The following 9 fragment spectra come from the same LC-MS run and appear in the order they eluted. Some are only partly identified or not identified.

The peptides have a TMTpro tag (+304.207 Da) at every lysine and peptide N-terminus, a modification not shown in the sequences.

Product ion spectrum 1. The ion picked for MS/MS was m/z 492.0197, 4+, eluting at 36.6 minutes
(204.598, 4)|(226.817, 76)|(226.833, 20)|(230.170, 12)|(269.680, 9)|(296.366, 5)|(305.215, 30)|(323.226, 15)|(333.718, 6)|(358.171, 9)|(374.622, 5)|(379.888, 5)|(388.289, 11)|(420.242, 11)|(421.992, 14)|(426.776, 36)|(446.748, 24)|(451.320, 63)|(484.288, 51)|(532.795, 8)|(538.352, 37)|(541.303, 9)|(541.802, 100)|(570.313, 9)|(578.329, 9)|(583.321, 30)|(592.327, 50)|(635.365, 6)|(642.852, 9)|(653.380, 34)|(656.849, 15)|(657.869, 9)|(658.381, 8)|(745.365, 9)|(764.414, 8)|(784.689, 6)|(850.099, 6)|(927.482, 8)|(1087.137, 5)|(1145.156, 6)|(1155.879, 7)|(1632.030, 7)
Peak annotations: 451.320 = y1 +K, 538.352 = y2 +S, 269.680 = y2^2, 653.380 = y3 +D, 420.242 = b1 +D, 426.776 = b2^2 +K, 484.288 = b3^2 +D, 541.802 = b4^2 +D, 592.327 = b5^2 +T, 656.849 = b6^2 +E, 635.365 = y3-H2O, 764.414 = y4-H2O, 532.795 = b4-H2O^2, 583.321 = b5-H2O^2, 305.215 = whole tag
Hits: {"DKDDTEDSK": "99%"}
Chemical formula: C64[13C]21H140N14[15N]6O31
Theoretical neutral mass: 1964.0520 Da
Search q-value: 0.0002
Source protein: Uncharacterized protein (Bd0674, Q6MQ13)

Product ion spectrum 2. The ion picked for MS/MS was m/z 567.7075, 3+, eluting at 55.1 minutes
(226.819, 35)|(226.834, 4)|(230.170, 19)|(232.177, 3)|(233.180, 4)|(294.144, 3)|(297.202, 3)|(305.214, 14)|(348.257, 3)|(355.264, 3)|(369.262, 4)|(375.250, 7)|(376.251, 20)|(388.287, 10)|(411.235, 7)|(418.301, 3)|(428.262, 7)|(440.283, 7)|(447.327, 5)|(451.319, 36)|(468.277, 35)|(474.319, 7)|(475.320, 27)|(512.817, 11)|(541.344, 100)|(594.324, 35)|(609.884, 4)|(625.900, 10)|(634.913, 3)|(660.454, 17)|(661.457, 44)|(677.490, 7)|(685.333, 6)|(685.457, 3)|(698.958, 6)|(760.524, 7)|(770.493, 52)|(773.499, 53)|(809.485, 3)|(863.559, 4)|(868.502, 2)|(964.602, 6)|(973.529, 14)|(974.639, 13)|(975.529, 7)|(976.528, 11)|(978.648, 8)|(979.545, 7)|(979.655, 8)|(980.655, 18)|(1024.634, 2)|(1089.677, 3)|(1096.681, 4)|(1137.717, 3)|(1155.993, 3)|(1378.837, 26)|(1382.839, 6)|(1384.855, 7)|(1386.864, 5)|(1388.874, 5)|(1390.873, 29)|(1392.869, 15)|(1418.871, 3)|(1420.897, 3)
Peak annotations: 451.319 = y1 +K, 677.490 = y3 +LL, 863.559 = y5 +GE, 964.602 = y6 +T, 369.262 = b1^2 +K, 1024.634 = b4 +TGE, 512.817 = b4^2, 1137.717 = b5 +L, 625.900 = b6^2 +L, 660.454 = y3-NH3, 305.214 = whole tag
Hits: {"KTGELLK": "40%", "KTGEILK": "40%", "AKDTLLK": "5%"}

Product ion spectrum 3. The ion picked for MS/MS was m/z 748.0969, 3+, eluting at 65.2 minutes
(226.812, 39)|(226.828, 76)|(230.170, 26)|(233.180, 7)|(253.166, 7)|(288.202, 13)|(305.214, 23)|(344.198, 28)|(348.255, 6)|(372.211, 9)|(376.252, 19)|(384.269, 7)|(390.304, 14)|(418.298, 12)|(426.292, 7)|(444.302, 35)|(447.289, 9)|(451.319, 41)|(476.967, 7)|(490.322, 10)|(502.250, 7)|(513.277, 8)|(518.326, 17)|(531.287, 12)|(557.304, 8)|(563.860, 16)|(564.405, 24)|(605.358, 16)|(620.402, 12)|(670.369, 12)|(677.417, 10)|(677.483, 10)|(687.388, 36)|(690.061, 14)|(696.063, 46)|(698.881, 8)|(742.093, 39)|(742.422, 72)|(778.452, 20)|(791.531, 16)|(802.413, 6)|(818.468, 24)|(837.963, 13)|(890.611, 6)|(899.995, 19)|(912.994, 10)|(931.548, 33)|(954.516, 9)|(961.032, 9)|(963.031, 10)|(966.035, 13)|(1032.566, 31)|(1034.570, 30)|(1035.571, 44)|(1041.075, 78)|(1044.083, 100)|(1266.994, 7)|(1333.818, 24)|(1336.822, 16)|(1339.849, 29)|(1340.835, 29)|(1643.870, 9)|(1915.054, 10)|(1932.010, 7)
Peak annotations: 444.302 = y3 +IRR, 687.388 = y5 +QD, 344.198 = y5^2, 802.413 = y6 +D, 502.250 = y8^2 +SN, 912.994 = y12^2, 418.298 = b1 +I, 490.322 = b3^2 +KE, 563.860 = b4^2 +F, 620.402 = b5^2 +L, 778.452 = b8^2 +SND, 899.995 = b10^2 +QD, 426.292 = y3-H2O, 670.369 = y5-NH3, 390.304 = a1, 742.093 = precursor-H2O^3, 742.422 = precursor-NH3^3, 513.277 = int QDIR, 305.214 = whole tag
Hits: {"IKEFLSNDQDIRR": "99%"}
Chemical formula: C86[13C]14H166N24[15N]4O29
Theoretical neutral mass: 2241.2727 Da
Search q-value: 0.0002
Source protein: Polyhydroxyalkanoic acid system protein (Bd3312, Q6MI58)
Likely interfering peptide: AAASVNILK/2 at m/z 747.98, with 447.289 = b2, 451.319 = y1, 518.326 = b3, 564.405 = y2, 605.358 = b4, 677.483 = y3, 791.531 = y4, 818.468 = b6, 931.548 = b7

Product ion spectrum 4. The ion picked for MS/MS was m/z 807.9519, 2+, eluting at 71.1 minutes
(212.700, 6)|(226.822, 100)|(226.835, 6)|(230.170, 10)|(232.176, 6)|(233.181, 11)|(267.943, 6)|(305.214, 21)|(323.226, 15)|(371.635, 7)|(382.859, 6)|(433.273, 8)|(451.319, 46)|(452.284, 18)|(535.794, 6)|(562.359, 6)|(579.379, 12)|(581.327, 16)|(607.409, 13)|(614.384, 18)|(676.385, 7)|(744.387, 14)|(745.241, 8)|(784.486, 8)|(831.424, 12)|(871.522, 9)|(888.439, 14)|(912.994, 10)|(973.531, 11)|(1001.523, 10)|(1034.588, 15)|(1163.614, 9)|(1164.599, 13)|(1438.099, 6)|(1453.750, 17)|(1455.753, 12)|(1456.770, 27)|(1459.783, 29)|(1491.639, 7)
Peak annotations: 451.319 = y1 +K, 614.384 = y2 +Y, 784.486 = y4 +GL, 871.522 = y5 +S, 1034.588 = y6 +Y, 1163.614 = y7 +E, 452.284 = b1 +F, 581.327 = b2 +E, 744.387 = b3 +Y, 831.424 = b4 +S, 888.439 = b5 +G, 1001.523 = b6 +L, 1164.599 = b7 +Y, 973.531 = a6, 305.214 = whole tag
Hits: {"FEYSGLYK": "99%"}
Chemical formula: C65[13C]14H117N11[15N]4O20
Theoretical neutral mass: 1613.8950 Da
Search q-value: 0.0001
Source protein: PilZ domain-containing protein (Bd1007, Q6MP57)

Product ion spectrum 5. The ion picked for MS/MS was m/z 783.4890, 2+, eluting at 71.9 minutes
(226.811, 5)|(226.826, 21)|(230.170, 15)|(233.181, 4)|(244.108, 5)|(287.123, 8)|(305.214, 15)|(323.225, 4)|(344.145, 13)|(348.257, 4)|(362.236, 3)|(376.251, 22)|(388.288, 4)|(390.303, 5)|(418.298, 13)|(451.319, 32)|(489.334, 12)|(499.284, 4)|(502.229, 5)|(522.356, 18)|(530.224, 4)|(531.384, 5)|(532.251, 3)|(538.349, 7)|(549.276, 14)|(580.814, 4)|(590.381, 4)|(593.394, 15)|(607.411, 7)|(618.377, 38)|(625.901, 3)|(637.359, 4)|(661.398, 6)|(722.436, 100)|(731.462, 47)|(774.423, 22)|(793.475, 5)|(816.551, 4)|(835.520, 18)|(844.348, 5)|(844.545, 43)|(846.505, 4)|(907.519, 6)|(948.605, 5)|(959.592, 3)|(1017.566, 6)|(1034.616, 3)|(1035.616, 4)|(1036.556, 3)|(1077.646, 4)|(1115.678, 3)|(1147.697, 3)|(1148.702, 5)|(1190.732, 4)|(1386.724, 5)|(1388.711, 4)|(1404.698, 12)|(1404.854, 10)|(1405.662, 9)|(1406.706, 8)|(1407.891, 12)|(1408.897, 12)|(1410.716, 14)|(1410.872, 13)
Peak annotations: 451.319 = y1 +K, 538.349 = y2 +S, 722.436 = y4 +PS, 835.520 = y5 +I, 948.605 = y6 +I, 1077.646 = y7 +E, 1190.732 = y8 +L, 376.251 = b1 +A, 489.334 = b2 +L, 618.377 = b3 +E, 731.462 = b4 +I, 844.545 = b5 +I, 348.257 = a1, 590.381 = a3, 816.551 = a5, 305.214 = whole tag
Hits: {"ALEIIPSSK": "99%"}
Chemical formula: C59[13C]14H126N12[15N]4O20
Theoretical neutral mass: 1564.9685 Da
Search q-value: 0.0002
Source protein: Uncharacterized protein (Bd2792, Q6MJI5)

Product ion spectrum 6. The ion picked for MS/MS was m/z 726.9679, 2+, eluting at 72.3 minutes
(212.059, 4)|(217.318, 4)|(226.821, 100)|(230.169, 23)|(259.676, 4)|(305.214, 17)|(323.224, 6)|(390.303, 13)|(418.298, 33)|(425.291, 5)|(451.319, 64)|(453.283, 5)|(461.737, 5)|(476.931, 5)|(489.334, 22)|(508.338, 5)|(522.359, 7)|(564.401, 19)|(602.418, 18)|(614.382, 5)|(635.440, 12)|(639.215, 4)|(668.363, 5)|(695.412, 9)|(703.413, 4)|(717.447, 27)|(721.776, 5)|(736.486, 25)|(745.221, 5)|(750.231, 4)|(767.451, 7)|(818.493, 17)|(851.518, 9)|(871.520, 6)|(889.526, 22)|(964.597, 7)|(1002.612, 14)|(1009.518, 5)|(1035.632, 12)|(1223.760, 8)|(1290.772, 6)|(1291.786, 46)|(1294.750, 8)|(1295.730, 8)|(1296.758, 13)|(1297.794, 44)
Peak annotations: 451.319 = y1 +K, 564.401 = y2 +I, 635.440 = y3 +A, 736.486 = y4 +T, 851.518 = y5 +D, 964.597 = y6 +L, 1035.632 = y7 +A, 418.298 = b1 +L, 489.334 = b2 +A, 602.418 = b3 +L, 717.447 = b4 +D, 818.493 = b5 +T, 889.526 = b6 +A, 1002.612 = b7 +I, 871.520 = b6-H2O, 390.303 = a1, 305.214 = whole tag
Hits: {"LALDTAIK": "99%"}
Chemical formula: C54[13C]14H119N11[15N]4O18
Theoretical neutral mass: 1451.9209 Da
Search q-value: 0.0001
Source protein: Methionine aminopeptidase (map, Q6MQ36)

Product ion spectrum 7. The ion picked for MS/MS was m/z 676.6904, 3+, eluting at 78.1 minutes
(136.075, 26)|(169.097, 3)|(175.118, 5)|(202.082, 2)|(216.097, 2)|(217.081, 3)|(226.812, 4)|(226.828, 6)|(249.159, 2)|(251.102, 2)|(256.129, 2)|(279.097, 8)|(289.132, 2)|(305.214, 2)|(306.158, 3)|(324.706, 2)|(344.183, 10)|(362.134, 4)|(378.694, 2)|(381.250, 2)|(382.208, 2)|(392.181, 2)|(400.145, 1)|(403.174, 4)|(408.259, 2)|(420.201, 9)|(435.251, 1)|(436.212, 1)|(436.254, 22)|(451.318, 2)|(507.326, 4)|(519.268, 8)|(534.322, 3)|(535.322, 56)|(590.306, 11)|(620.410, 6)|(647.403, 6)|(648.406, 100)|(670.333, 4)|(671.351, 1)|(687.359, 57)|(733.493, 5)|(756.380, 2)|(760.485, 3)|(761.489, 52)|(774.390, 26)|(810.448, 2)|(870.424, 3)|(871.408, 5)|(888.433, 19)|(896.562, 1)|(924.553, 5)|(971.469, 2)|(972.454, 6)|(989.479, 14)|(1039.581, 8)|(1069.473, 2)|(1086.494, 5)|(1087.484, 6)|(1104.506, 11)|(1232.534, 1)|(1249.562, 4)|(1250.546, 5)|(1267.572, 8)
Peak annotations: 175.118 = y1 +R, 306.158 = y2 +M, 420.201 = y3 +N, 519.268 = y4 +V, 590.306 = y5 +A, 687.359 = y6 +P, 344.183 = y6^2, 774.390 = y7 +S, 888.433 = y8 +N, 989.479 = y9 +T, 1104.506 = y10 +D, 1267.572 = y11 +Y, 436.254 = b1 +M, 535.322 = b2 +V, 648.406 = b3 +L, 761.489 = b4 +I, 924.553 = b5 +Y, 1039.581 = b6 +D, 289.132 = y2-NH3, 403.174 = y3-NH3, 670.333 = y6-NH3, 756.380 = y7-H2O, 378.694 = y7-H2O^2, 870.424 = y8-H2O, 871.408 = y8-NH3, 971.469 = y9-H2O, 972.454 = y9-NH3, 1086.494 = y10-H2O, 1087.484 = y10-NH3, 1249.562 = y11-H2O, 1250.546 = y11-NH3, 408.259 = a1, 507.326 = a2, 620.410 = a3, 733.493 = a4, 896.562 = a5, 169.097 = int PA, 202.082 = int NS, 216.097 = int TN, 217.081 = int DT, 251.102 = int YD-CO, 256.129 = int SPA, 279.097 = int YD, 382.208 = int PAVN, 392.181 = int IYD, 136.075 = immonium Y, 305.214 = whole tag
Hits: {"MVLIYDTNSPAVNMR": "99%"}
Chemical formula: C82[13C]7H147N21[15N]2O26S2
Theoretical neutral mass: 2027.0505 Da
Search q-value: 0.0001
Source protein: Uncharacterized protein (Bd0225, Q6MR73)

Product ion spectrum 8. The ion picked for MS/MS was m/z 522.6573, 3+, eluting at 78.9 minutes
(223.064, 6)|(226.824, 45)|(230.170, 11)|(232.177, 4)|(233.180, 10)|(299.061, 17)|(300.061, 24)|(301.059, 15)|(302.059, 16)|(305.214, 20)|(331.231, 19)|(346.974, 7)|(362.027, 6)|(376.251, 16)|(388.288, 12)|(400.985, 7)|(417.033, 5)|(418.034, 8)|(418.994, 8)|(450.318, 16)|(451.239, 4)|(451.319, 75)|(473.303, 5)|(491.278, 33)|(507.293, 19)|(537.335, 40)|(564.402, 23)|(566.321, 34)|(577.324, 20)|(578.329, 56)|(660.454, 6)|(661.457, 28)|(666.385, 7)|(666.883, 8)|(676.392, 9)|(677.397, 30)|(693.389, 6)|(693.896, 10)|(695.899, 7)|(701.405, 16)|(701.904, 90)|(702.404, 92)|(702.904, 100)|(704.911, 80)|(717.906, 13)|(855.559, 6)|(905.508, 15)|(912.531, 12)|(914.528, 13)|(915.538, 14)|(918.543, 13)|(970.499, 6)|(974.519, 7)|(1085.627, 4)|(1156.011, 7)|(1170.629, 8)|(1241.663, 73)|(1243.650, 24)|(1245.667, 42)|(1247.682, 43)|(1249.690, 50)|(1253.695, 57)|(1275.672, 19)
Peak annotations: 451.319 = y1 +K, 564.402 = y2 +I, 661.457 = y3 +P, 331.231 = y3^2, 376.251 = b1 +A, 507.293 = b2 +M, 578.329 = b3 +A, 677.397 = b4 +V, 905.508 = b6 +LD, 305.214 = whole tag
Hits: {"AMAVLDPIK": "99%"}
Chemical formula: C59[13C]14H126N12[15N]4O18S
Theoretical neutral mass: 1564.9508 Da
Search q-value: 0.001
Source protein: Glutamine--tRNA ligase (glnS, Q6MN89)

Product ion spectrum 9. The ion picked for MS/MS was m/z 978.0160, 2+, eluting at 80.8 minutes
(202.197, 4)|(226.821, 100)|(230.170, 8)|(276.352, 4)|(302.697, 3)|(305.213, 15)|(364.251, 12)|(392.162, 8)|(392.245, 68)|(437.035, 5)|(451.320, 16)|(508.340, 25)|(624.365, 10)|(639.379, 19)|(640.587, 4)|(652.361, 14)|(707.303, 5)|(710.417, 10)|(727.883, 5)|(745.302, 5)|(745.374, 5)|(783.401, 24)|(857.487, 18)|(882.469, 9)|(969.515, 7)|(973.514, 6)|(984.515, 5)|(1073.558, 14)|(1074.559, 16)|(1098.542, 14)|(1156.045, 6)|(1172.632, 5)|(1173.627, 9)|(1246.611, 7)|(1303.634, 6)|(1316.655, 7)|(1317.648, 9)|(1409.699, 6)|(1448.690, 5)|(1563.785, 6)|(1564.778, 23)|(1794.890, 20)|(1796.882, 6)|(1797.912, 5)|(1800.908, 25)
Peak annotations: 451.320 = y1 +K, 508.340 = y2 +G, 639.379 = y3 +M, 710.417 = y4 +A, 857.487 = y5 +F, 1073.558 = y7 +TD, 1172.632 = y8 +V, 1563.785 = y11 +PYM, 392.245 = b1 +S, 652.361 = b3 +PY, 783.401 = b4 +M, 882.469 = b5 +V, 1098.542 = b7 +TD, 1316.655 = b9 +FA, 364.251 = a1, 624.365 = a3, 392.162 = int PYM, 707.303 = int PYMVTD, 305.213 = whole tag, 1074.559 = y7 iso1, 1317.648 = b9 iso1
Hits: {"SPYMVTDFAMGK": "99%"}
Chemical formula: C76[13C]14H141N15[15N]4O24S2
Theoretical neutral mass: 1954.0189 Da
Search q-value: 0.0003
Source protein: Homogentisate 1,2-dioxygenase (hmgA, Q6MIH3)

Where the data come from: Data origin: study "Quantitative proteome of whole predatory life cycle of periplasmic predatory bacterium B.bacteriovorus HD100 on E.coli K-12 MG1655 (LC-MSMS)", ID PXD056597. Sample origin: Bdellovibrio bacteriovorus HD100. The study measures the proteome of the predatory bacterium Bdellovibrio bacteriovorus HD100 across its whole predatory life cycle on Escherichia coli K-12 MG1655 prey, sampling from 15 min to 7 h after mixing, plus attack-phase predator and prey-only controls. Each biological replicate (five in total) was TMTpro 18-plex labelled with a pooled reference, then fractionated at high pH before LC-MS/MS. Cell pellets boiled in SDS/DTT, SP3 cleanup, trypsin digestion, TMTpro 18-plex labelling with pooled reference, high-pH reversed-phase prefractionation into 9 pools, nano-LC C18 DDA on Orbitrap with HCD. Experimental condition: strain: HD100 and K-12 MG1655; material: cell pellet; genotype: wild type; medium: Ca/HEPES buffer. The sample was digested using trypsin. For these measurements the instrument was Orbitrap Fusion Lumos.